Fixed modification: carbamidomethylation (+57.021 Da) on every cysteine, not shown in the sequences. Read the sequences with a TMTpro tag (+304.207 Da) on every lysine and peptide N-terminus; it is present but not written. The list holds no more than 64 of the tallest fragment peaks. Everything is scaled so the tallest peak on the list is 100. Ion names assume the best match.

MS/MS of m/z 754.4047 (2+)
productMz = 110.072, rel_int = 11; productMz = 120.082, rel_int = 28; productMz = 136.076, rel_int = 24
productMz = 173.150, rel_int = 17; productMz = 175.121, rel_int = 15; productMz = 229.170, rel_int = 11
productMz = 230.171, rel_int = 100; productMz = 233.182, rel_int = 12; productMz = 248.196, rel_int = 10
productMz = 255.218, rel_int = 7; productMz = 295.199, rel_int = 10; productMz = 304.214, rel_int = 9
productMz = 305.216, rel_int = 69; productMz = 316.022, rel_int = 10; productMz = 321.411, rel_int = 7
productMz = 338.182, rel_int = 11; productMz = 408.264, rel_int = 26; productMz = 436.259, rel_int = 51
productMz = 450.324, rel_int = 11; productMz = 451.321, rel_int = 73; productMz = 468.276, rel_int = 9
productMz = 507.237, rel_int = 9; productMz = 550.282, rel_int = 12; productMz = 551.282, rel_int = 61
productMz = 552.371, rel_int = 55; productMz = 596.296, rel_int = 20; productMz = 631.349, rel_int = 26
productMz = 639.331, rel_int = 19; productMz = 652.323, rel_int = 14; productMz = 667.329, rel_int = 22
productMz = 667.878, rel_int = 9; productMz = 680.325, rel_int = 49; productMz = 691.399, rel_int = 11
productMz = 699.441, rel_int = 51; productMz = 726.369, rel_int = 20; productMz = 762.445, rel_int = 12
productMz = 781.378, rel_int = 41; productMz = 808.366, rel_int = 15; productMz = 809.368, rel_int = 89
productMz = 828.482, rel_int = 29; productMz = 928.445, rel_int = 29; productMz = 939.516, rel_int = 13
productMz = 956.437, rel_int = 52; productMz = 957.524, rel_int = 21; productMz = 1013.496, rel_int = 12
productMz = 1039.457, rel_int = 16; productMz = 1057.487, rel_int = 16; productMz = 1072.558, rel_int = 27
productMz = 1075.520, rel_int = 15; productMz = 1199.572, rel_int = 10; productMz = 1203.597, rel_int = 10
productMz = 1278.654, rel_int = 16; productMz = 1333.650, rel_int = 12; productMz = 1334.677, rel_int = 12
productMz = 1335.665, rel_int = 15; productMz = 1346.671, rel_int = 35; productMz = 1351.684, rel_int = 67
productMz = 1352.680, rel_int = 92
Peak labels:
451.321: y1
552.371: y2
699.441: y3
828.482: y4
957.524: y5
1072.558: y6
436.259: b1
551.282: b2
680.325: b3
809.368: b4
956.437: b5
1057.487: b6
939.516: y5-H2O
408.264: a1
652.323: a3
781.378: a4
928.445: a5
120.082: imm(F)
305.216: cleaved tag
What it could be:
#1 MDEEFTK | 99%
Molecular formula: C54[13C]14H108N10[15N]4O21S
Cleavages seen: 6 of 6
Protein's organism: Mus musculus

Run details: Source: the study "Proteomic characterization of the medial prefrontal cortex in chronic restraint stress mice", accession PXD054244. Organism of origin: Mus musculus. Protease: trypsin. Instrument of acquisition: Orbitrap Fusion Lumos.